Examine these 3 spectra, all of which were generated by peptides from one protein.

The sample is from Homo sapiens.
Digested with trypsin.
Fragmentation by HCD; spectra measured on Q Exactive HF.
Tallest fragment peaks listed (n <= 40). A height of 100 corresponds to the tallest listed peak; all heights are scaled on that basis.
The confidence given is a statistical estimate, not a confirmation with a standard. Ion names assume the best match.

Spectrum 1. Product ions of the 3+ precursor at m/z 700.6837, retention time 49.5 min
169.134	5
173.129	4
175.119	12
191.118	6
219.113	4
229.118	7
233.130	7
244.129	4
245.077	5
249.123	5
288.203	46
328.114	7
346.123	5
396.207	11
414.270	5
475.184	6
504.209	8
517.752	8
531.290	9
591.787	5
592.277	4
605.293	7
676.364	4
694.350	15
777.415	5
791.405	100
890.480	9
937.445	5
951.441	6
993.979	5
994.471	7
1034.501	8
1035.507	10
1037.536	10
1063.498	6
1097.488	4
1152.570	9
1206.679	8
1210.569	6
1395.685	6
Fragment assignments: 175.119 y1 +R; 288.203 y2 +I; 531.290 y4 +QD; 694.350 y5 +Y; 791.405 y6 +P; 396.207 y6++; 890.480 y7 +V; 1037.536 y8 +F; 1152.570 y9 +D; 1395.685 y11 +DK; 993.979 y16++; 229.118 b2 +IN(+0.98); 1063.498 b9; 1210.569 b10 +F; 1035.507 a9; 244.129 internal DK; 245.077 internal N(+0.98)E; 249.123 internal TF; 328.114 internal N(+0.98)ET-H2O; 346.123 internal N(+0.98)ET; 504.209 internal PYQD
Interpretation: IN(+0.98)ETFVDKDFVPYQDIR
Match confidence: 98%

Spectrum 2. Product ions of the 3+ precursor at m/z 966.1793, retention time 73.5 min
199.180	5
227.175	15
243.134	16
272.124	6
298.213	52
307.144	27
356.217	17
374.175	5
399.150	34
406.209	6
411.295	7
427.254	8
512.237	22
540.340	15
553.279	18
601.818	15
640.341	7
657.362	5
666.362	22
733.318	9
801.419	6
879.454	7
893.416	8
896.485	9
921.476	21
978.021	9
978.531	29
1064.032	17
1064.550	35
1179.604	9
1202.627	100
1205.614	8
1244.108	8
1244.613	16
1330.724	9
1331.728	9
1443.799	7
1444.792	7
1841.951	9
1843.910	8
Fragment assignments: 307.144 y2 +C(+57.02)K; 406.209 y3 +V; 553.279 y4 +F; 666.362 y5 +L; 1202.627 y10; 601.818 y10++; 1330.724 y11 +K; 1443.799 y12 +I; 1841.951 y16; 921.476 y16++; 978.021 y17++ +L; 1064.032 y19++ +GD; 298.213 b3 +AIL; 411.295 b4 +L; 540.340 b5 +E; 896.485 b17++; 657.362 y11-NH3++; 199.180 internal IL-CO; 227.175 internal IL; 243.134 internal LE; 272.124 internal VGD; 356.217 internal LLE; 374.175 internal LEM; 399.150 internal PDAD; 512.237 internal PDADI; 1331.728 y11 isotope; 1444.792 y12 isotope
Interpretation: AILLEMVGDLPDADIKPPENVLFVC(+57.02)K
Match confidence: 99%

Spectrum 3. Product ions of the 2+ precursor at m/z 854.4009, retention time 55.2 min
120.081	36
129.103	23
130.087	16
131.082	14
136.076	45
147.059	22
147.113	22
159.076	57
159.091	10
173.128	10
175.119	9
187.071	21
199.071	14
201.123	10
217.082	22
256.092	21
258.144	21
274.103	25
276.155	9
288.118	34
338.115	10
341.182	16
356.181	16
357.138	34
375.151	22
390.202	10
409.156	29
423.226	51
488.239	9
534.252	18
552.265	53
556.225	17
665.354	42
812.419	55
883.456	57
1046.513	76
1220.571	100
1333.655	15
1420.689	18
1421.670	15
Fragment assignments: 147.113 y1 +K; 276.155 y2 +E; 423.226 y3 +F; 552.265 y4 +E; 665.354 y5 +I; 812.419 y6 +F; 883.456 y7 +A; 1046.513 y8 +Y; 1220.571 y9 +C(+71.04); 1333.655 y10 +L; 1420.689 y11 +S; 159.076 b2 +TG; 288.118 b3 +E; 375.151 b4 +S; 488.239 b5 +L; 129.103 y1-H2O; 130.087 y1-NH3; 258.144 y2-H2O; 534.252 y4-H2O; 357.138 b4-H2O; 131.082 a2; 173.128 internal SL-CO; 187.071 internal GE; 199.071 internal ES-H2O; 201.123 internal SL; 217.082 internal ES; 256.092 internal GES-H2O; 274.103 internal GES; 338.115 internal C(+71.04)Y; 390.202 internal FIE; 409.156 internal C(+71.04)YA; 556.225 internal C(+71.04)YAF; 120.081 F immonium; 136.076 Y immonium
Interpretation: TGESLC(+71.04)YAFIEFEK
Match confidence: 90%

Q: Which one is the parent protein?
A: Peptidyl-prolyl cis-trans isomerase-like 4 (PPIL4, Q8WUA2).

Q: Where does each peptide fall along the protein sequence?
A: INETFVDKDFVPYQDIR (139-155), AILLEMVGDLPDADIKPPENVLFVCK (221-246), TGESLCYAFIEFEK (277-290).

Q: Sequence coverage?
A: That is 57 of 492 residues, so 12%.